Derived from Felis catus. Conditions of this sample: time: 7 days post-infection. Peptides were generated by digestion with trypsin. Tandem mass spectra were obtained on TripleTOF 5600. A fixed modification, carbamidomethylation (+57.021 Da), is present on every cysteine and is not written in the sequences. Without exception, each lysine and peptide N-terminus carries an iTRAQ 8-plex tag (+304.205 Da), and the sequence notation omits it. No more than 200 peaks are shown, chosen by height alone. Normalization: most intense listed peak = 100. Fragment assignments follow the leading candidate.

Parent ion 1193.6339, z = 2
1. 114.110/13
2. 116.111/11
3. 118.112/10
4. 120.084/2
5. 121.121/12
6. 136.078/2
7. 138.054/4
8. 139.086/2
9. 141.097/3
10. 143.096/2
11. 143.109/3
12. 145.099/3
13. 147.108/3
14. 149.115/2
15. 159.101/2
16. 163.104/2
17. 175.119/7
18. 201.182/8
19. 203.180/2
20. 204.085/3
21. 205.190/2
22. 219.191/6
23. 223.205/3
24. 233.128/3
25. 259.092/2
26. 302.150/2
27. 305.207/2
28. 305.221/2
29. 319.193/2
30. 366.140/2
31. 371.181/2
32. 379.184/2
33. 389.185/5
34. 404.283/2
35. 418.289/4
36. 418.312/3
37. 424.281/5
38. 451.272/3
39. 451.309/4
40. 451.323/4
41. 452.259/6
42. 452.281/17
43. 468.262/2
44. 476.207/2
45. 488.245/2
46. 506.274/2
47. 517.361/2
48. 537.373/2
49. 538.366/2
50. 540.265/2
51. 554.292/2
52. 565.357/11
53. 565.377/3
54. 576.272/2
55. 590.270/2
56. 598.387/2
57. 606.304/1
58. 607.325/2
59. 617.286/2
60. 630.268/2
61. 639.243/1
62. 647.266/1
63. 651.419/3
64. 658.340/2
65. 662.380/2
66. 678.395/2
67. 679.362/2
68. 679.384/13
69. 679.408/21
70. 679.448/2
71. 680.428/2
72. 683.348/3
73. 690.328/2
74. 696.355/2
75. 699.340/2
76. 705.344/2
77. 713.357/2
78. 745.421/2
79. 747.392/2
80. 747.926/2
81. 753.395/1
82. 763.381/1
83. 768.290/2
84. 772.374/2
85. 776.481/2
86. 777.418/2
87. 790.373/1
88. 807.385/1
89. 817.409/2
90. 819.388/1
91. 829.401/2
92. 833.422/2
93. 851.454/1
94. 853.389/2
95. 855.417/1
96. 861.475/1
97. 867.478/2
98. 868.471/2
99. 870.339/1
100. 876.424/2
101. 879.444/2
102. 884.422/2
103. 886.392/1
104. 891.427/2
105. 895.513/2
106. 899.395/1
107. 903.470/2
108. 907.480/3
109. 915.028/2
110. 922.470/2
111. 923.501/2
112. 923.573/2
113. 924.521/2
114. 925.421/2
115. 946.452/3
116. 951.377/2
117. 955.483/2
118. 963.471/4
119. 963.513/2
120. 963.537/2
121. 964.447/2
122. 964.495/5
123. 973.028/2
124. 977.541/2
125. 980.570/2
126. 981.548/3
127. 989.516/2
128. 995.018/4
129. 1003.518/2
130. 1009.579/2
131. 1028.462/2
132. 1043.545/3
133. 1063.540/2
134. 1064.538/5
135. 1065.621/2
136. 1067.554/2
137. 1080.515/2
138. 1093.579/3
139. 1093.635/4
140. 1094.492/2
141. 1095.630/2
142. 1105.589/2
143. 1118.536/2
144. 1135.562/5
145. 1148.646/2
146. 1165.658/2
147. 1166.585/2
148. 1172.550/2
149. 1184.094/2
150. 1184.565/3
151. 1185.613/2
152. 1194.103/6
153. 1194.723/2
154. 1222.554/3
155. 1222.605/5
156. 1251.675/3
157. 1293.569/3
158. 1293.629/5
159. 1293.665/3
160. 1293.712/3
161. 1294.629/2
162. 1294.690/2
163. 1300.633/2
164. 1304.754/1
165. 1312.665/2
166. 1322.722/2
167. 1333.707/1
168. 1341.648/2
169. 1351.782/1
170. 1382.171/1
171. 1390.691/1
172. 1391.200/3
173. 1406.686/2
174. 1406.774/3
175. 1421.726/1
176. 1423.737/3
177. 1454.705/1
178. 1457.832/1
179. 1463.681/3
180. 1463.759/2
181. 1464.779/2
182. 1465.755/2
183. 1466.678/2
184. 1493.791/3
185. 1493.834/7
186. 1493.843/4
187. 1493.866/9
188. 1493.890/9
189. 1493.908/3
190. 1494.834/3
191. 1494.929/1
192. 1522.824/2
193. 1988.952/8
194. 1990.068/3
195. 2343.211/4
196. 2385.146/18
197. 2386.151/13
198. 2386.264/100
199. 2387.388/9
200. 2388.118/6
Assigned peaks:
175.12  y1
506.27  y4
607.33  y5
1064.54  y10
1135.56  y11
1222.61  y12
1293.63  y13
1463.76  y15
452.28  b1
565.36  b2
679.41  b3
1093.64  b7
1322.72  b10
946.45  y9-NH3
1118.54  y11-NH3
662.38  b3-NH3
963.51  b6-NH3
1406.77  b11-NH3
424.28  a1
537.37  a2
651.42  a3
2386.26  p
114.11  reporter ion
116.11  reporter ion
118.11  reporter ion
121.12  reporter ion
1294.63  y13 13C
Best candidate: FINPFGLASATPATSTSMIR 0.90
Bond coverage: 11 of 19 | Protein's organism: Felis catus | Measured neutral mass: 2385.253 Da